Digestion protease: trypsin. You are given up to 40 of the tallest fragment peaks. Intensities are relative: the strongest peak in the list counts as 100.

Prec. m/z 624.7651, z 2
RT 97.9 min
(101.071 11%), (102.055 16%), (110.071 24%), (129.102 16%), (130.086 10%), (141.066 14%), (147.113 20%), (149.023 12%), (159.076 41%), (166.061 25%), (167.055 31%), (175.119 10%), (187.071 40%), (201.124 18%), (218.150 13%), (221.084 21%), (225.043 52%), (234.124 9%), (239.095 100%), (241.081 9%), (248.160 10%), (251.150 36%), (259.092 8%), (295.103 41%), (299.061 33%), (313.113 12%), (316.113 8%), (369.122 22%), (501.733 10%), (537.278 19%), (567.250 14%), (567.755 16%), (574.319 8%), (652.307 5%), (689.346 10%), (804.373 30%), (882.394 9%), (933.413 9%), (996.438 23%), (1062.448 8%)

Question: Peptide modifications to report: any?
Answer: Yes, report deamidation on N5.

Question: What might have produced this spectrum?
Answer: GEEEN[Deamidated]DENLAK [firm, 99%]

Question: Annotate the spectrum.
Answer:
102.055	immonium E
129.102	y1-H2O
130.086	y1-NH3
147.113	y1
159.076	a2
187.071	b2
201.124	y2-NH3
218.150	y2
316.113	b3
574.319	y5
689.346	y6
804.373	y7
933.413	y8
1062.448	y9